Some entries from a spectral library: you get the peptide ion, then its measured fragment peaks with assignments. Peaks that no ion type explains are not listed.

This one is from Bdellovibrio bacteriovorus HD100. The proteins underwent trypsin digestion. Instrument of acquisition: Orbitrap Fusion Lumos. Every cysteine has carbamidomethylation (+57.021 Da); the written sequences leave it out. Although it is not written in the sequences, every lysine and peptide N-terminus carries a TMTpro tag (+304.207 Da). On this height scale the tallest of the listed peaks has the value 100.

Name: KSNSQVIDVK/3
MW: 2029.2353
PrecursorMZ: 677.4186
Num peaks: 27
305.214 11 tag ion
369.261 8 b1 2+
412.776 5 b2 2+
451.320 57 y1
469.800 17 b3 2+
513.314 19 b4 2+
550.388 63 y2
568.342 8 b5-H2O 2+
577.344 100 b5 2+
626.878 70 b6 2+
665.414 62 y3
671.415 15 precursor-H2O 3+
671.743 24 precursor-NH3 3+
683.421 22 b7 2+
732.422 6 b8-NH3 2+
737.519 8 b1
740.933 70 b8 2+
778.499 49 y4
790.468 16 b9 2+
877.565 18 y5
1005.631 8 y6
1153.681 8 b5
1206.700 6 y8
1252.742 9 b6
1293.730 11 y9
1365.825 6 b7
1480.861 10 b8
Conf.: 99%

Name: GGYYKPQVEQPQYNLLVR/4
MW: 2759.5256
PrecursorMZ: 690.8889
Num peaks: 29
136.076 7 imm. Y
226.118 22 int PQ
274.187 1 y2
305.214 9 tag ion
325.186 6 int PQV
387.270 3 y3
389.180 1 int PQY
391.197 1 int YNL
419.257 2 b2
454.229 6 int PQVE
493.277 2 y8-NH3 2+
501.789 10 y8 2+
582.326 11 b3
589.346 100 b5 2+
614.397 5 y5
701.902 20 b7 2+
745.385 5 b4
751.436 7 b8 2+
777.461 16 y6
815.956 9 b9 2+
879.987 4 b10 2+
888.495 3 y7-NH3
905.519 7 y7
985.548 2 y8-NH3
1002.571 44 y8
1113.603 3 y9-NH3
1130.629 5 y9
1259.675 3 y10
1341.714 1 y11-NH3
Conf.: 99%

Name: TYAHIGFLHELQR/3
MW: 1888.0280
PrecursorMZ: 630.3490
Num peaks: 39
110.071 58 imm. H
175.118 8 y1
209.103 2 int AH
223.155 3 int HI-CO
242.150 1 int LQ
251.150 3 int HI
267.108 4 int HE
286.150 2 y2-NH3
303.176 3 y2
341.684 9 y5 2+
380.193 3 int LHE
389.213 45 b4 2+
398.224 2 y6 2+
406.262 9 b1
416.260 10 y3
445.754 3 b5 2+
455.239 4 int HIGF
474.266 14 b6 2+
500.269 4 y8 2+
541.330 4 a2
545.302 12 y4
547.802 5 b7 2+
569.324 23 b2
612.365 10 a3
640.361 100 b3
682.361 25 y5
737.391 2 b10 2+
749.426 7 a4
777.418 13 b4
795.445 12 y6
942.512 9 y7
947.521 2 b6
982.507 4 y8-NH3
999.533 59 y8
1094.601 2 b7
1112.617 20 y9
1249.674 5 y10
1250.675 5 y10 iso1
1320.716 2 y11
Conf.: 99%

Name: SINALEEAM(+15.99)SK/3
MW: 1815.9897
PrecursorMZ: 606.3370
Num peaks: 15
228.133 7 int IN
259.093 8 int EE
260.674 7 y2-H2O 2+
305.214 12 tag ion
343.200 9 y3 2+
392.246 17 b1
451.320 54 y1
505.329 11 b2
538.350 56 y2
619.370 46 b3
621.388 14 y3-CH4SO
685.388 15 y3
690.408 100 b4
756.415 9 y4
803.493 23 b5
Conf.: 99%